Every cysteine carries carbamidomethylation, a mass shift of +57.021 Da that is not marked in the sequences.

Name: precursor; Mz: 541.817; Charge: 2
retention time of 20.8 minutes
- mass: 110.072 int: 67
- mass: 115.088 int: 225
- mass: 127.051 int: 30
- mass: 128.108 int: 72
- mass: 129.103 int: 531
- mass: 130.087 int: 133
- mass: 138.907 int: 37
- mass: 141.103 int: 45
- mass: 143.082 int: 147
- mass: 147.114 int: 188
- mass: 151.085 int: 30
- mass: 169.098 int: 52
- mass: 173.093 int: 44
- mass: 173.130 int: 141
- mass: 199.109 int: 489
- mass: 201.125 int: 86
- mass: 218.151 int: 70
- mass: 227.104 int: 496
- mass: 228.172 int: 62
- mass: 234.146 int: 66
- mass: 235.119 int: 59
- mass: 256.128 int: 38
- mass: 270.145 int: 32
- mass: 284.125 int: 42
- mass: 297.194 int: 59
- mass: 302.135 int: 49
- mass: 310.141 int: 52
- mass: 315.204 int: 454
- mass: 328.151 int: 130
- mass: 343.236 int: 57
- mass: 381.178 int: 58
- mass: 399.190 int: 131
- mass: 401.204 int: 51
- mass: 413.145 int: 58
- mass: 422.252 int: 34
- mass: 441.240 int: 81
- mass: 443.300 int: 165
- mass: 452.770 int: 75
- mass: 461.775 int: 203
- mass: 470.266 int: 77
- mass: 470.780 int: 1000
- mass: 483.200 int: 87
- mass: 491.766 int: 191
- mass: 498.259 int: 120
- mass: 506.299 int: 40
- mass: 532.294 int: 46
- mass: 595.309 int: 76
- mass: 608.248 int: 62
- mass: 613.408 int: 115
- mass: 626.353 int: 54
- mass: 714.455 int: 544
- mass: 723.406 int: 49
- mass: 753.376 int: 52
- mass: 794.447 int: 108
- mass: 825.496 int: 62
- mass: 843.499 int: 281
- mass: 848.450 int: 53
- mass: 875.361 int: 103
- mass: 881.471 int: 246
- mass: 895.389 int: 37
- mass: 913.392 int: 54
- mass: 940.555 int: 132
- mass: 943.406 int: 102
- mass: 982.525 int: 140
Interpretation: AAPETAVKPAK (confidence 99%)
Modifications: none; Calculated mass: 1081.6132 Da; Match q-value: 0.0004; Protein match: Cytochrome c oxidase subunit 4, mitochondrial (COX4, Q5ALV5); Protein positions: 28-38; Organism: Candida albicans; Neutral mass: 1081.619 Da; Residues whose order the peaks leave open: A6-V7
Peak assignments: 147.114 is y1, 218.151 is y2, 315.204 is y3, 443.300 is y4, 613.408 is y6, 714.455 is y7, 843.499 is y8, 422.252 is y8²⁺, 940.555 is y9, 470.780 is y9²⁺, 506.299 is y10²⁺, 143.082 is b2, 129.103 is y1-H2O, 130.087 is y1-NH3, 201.125 is y2-NH3, 297.194 is y3-H2O, 825.496 is y8-H2O, 461.775 is y9-H2O²⁺, 848.450 is b9-NH3, 115.088 is a2, 141.103 is AP-CO internal, 169.098 is AP internal, 173.093 is TA internal, 199.109 is PE-CO internal, 227.104 is PE internal, 228.172 is VK internal, 284.125 is ETA-H2O internal, 302.135 is ETA internal, 310.141 is PET-H2O internal, 328.151 is PET internal, 399.190 is APET internal, 401.204 is ETAV internal, 498.259 is PETAV internal, 626.353 is PETAVK internal

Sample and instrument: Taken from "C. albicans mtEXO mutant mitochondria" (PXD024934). Taxonomy: Candida albicans. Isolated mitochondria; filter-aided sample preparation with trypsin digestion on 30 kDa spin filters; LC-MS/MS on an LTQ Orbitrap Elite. The protease here was trypsin. Acquisition: HCD on LTQ Orbitrap Elite.